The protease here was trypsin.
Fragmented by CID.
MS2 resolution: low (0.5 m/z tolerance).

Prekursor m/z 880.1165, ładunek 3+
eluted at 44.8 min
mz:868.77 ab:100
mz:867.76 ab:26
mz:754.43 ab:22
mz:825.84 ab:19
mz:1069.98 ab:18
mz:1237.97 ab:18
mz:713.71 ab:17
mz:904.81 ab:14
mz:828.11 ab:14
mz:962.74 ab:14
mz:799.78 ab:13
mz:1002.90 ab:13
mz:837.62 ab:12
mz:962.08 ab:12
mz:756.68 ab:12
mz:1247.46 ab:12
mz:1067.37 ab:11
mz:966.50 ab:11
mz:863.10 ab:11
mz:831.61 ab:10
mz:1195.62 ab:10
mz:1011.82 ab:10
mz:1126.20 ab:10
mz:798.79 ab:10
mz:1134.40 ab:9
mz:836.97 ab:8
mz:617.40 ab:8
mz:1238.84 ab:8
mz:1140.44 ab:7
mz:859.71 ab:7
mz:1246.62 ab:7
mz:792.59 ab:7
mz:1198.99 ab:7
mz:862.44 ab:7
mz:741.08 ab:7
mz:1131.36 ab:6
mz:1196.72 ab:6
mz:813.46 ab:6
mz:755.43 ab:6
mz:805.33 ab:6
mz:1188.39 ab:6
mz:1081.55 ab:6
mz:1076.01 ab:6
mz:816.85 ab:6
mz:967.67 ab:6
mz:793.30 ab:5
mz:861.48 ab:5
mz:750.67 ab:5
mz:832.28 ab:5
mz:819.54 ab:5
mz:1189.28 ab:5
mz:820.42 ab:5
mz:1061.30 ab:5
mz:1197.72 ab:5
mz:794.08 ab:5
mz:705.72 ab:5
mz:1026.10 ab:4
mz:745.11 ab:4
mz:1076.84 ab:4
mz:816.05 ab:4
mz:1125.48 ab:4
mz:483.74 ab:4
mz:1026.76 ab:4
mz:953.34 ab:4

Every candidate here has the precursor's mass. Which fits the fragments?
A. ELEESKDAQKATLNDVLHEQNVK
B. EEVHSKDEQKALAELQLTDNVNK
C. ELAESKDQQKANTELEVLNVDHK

Pick A, ELEESKDAQKATLNDVLHEQNVK.

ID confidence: 99%
Fragment ions: 617.40 (y5+) | 754.43 (y6+) | 966.50 (y8+) | 1081.55 (y9+) | 1195.62 (y10+) | 741.08 (y13++) | 868.77 (y15++) | 904.81 (y16++) | 962.08 (y17++) | 1026.10 (y18++) | 1069.98 (y19++) | 1134.40 (y20++) | 756.68 (y20+++) | 799.78 (y21+++) | 836.97 (b15++) | 1011.82 (b18++) | 813.46 (b7-H2O+) | 828.11 (b15-H2O++) | 713.71 (y19+++ or b13-H2O++) | 755.43 (y6+ isotope) | 967.67 (y8+ isotope) | 1196.72 (y10+ isotope)